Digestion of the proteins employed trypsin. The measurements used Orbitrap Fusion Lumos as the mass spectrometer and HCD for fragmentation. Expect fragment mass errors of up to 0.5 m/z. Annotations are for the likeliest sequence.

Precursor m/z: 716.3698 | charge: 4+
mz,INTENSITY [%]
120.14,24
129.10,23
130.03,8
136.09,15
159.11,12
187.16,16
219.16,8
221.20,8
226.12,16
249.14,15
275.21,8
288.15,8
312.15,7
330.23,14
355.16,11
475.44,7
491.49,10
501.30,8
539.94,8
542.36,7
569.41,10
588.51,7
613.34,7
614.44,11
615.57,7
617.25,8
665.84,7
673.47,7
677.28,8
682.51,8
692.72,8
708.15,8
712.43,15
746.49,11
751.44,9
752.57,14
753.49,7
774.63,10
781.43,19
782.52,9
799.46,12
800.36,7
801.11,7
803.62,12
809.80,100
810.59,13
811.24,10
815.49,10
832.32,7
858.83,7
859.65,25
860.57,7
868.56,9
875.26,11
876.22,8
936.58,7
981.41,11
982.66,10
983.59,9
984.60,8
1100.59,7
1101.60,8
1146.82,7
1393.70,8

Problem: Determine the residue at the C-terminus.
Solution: Lysine, K.

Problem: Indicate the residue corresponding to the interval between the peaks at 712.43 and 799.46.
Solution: A difference of 87.03 is observed; it matches serine (S), residue mass 87.03.

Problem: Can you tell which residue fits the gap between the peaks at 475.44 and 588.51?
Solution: The gap comes to 113.07. The residue that fits is leucine or isoleucine (L/I), residue mass 113.08.

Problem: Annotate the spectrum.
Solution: 809.80 [y13^2+]; 120.14 [immonium F]; 129.10 [y1-H2O]; 781.43 [b8-H2O]; 226.12 [b2-NH3]; 136.09 [immonium Y]; 712.43 [b7]; 803.62 [y21^3+]; 799.46 [b8]; 614.44 [b12-H2O^2+]; 981.41 [b10-H2O]; 782.52 [b8-H2O isotope]; 751.44 [y6]; 275.21 [y2]; 312.15 [a3]; 858.83 [y14^2+]; 1146.82 [b11]; 613.34 [b6]; 475.44 [y4]; 588.51 [y5]; 1100.59 [y9]

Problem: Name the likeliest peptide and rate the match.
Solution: KNPDGTVSVTFVPQEYGEYYLTVKK
Assignment confidence: firm, 99%
Close rivals: none in contention